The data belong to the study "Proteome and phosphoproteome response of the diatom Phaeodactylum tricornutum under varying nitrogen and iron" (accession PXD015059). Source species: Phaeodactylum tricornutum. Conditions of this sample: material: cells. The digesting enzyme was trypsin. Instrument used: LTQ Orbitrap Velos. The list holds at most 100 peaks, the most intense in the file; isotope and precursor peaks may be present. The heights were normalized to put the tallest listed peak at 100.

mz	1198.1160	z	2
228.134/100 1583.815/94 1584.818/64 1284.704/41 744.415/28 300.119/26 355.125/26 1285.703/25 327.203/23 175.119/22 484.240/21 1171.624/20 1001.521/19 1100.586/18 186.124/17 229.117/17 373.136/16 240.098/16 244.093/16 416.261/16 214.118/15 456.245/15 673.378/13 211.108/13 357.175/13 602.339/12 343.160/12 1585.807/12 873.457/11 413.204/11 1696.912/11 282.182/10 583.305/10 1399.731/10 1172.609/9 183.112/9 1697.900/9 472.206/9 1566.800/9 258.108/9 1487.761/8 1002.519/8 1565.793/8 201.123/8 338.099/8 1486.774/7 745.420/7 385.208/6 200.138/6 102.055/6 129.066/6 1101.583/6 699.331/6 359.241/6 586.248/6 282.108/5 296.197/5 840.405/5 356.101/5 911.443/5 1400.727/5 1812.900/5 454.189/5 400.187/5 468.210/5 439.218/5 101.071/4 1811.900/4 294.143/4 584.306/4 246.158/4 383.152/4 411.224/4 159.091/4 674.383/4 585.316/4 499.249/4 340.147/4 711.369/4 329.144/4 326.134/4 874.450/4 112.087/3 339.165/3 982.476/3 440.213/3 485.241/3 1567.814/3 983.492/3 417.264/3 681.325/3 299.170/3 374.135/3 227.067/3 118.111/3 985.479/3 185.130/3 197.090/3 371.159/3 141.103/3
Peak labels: b2 at 228.13 | y15 at 1583.82 | y15 iso1 at 1584.82 | y12 at 1284.70 | y7 at 744.42 | int(PSD) at 300.12 | int(EQD-H2O) at 355.13 | y12 iso1 at 1285.70 | b3 at 327.20 | y1 at 175.12 | int(PSDLA) at 484.24 | y11 at 1171.62 | y9 at 1001.52 | y10 at 1100.59 | int(NV-CO) at 186.12 | int(VE) at 229.12 | int(EQD) at 373.14 | int(EQ-H2O) at 240.10 | int(QD) at 244.09 | y4 at 416.26 | int(NV) at 214.12 | b4 at 456.25 | y6 at 673.38 | b2-NH3 at 211.11 | int(VEQ) at 357.18 | y5 at 602.34 | int(NVE) at 343.16 | y8 at 873.46 | int(DLPS) at 413.20 | y16 at 1696.91 | int(PSDLAV) at 583.31 | y13 at 1399.73 | int(VEQD) at 472.21 | y15-NH3 at 1566.80 | int(EQ) at 258.11 | y9 iso1 at 1002.52 | y15-H2O at 1565.79 | int(VE-CO) at 201.12 | y14 at 1486.77 | y7 iso1 at 745.42 | a2 at 200.14 | E immonium at 102.06 | y10 iso1 at 1101.58 | b6 at 699.33 | y3 at 359.24 | int(PSD-H2O) at 282.11 | y13 iso1 at 1400.73 | b4-NH3 at 439.22 | Q immonium at 101.07 | int(PSDLAV) iso1 at 584.31 | y2 at 246.16 | W immonium at 159.09 | y6 iso1 at 674.38 | int(QEA) at 329.14 | R-NH3 immonium at 112.09 | int(VEQ-H2O) at 339.17 | int(PSDLA) iso1 at 485.24 | y15-NH3 iso1 at 1567.81 | y4 iso1 at 417.26 | b6-H2O at 681.33 | int(AVQ) at 299.17 | reporter at 118.11 | int(LA) at 185.13
Match: INVEQDLPSDLAVQEAAWGLAR (99%)
Formula: C105H167N29O35; Protein: Fructose-bisphosphate aldolase (PTTT1_LOCUS32961, A0A8J9TRB0); Taxon: Phaeodactylum tricornutum; Order taken from the database: I1-N2, Q5-D6